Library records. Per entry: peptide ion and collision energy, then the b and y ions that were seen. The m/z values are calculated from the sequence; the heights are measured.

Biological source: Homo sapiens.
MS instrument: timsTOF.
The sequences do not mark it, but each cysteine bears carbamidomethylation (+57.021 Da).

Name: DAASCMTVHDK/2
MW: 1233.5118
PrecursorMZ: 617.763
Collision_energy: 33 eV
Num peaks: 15
258.108 77 b3
262.140 38 y2
345.140 42 b4
399.199 83 y3
498.267 38 y4
505.171 21 b5
599.315 100 y5
636.212 45 b6
730.355 41 y6
737.259 27 b7
836.328 48 b8
890.386 18 y7
977.418 46 y8
1048.455 18 y9
1088.414 47 b10

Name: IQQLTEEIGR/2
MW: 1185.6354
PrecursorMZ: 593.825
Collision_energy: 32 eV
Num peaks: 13
232.140 51 y2
242.150 63 b2
345.224 60 y3
370.208 49 b3
474.267 45 y4
483.293 37 b4
603.310 75 y5
704.357 37 y6
713.383 42 b6
817.441 76 y7
842.425 22 b7
945.500 100 y8
1073.559 17 y9

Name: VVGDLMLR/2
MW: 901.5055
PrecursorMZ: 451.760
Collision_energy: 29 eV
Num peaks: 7
256.166 67 b3
419.243 50 y3
532.328 64 y4
647.354 42 y5
704.376 100 y6
728.401 25 b7
803.444 91 y7

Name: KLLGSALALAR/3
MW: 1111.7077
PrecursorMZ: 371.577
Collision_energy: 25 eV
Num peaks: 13
246.156 19 y2
355.270 15 b3
359.240 36 y3
412.292 16 b4
430.277 100 y4
436.272 22 y9 2+
499.324 24 b5
543.361 49 y5
570.361 77 b6
614.398 7 y6
683.445 15 b7
754.482 6 b8
758.452 9 y8

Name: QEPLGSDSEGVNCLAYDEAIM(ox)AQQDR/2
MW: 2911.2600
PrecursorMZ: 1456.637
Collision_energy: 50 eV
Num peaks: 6
418.204 100 y3
546.263 48 y4
617.300 41 y5
764.336 26 y6
948.457 29 y8
1192.526 54 y10

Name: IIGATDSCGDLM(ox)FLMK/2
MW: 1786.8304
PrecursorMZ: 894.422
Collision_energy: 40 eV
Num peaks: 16
227.175 64 b2
278.153 68 y2
284.197 65 b3
538.306 100 y4
571.309 56 b6
658.341 40 b7
685.341 93 y5
818.371 71 b8
970.474 30 y8
990.420 43 b10
1103.504 70 b11
1130.504 56 y9
1217.536 61 y10
1433.611 26 y12
1504.648 32 y13
1561.670 51 y14

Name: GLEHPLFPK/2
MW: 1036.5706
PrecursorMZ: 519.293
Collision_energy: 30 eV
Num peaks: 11
244.166 100 y2
391.234 64 y3
437.214 52 b4
504.318 55 y4
534.267 44 b5
601.371 100 y5
647.351 92 b6
738.430 75 y6
794.420 58 b7
867.472 88 y7
891.472 18 b8

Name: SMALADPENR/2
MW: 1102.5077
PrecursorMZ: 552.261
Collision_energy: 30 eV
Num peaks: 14
219.080 15 b2
289.162 6 y2
290.117 29 b3
403.201 17 b4
418.204 12 y3
474.238 22 b5
515.257 56 y4
589.265 9 b6
630.284 18 y5
686.318 6 b7
701.321 100 y6
814.405 17 y7
885.442 57 y8
929.403 6 b9

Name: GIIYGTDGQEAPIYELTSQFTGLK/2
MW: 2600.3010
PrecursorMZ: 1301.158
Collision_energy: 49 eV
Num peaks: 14
447.260 95 b4
565.334 67 y5
605.329 55 b6
693.393 100 y6
720.356 60 b7
777.378 81 b8
881.473 83 y8
905.436 37 b9
994.557 64 y9
1034.479 52 b10
1105.516 85 b11
1123.599 57 y10
1202.569 80 b12
1496.800 62 y13

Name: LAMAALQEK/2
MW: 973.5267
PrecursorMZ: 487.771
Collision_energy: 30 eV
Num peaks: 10
276.155 13 y2
316.169 13 b3
387.206 9 b4
404.214 19 y3
458.243 21 b5
517.298 15 y4
588.335 83 y5
659.372 49 y6
790.413 100 y7
861.450 69 y8

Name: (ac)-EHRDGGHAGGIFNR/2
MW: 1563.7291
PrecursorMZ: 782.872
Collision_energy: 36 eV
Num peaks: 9
436.230 100 y3
637.269 31 b5
694.290 77 b6
734.394 44 y7
831.349 80 b7
871.453 50 y8
928.475 52 y9
1129.513 35 b11
1276.582 40 b12

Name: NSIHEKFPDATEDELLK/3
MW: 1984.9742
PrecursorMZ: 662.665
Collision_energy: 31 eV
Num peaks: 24
315.166 34 b3
355.185 85 b6 2+
424.224 51 y7 2+
502.324 18 y4
534.759 51 b9 2+
565.782 100 y10 2+
581.268 68 b5
617.350 48 y5
639.317 65 y11 2+
709.363 40 b6
742.836 77 b13 2+
746.393 31 y6
767.885 33 y13 2+
807.358 66 b14 2+
836.415 68 y14 2+
847.441 43 y7
856.431 34 b7
863.900 76 b15 2+
892.957 50 y15 2+
918.478 38 y8
936.473 97 y16 2+
1033.505 33 y9
1130.558 20 y10
1277.626 29 y11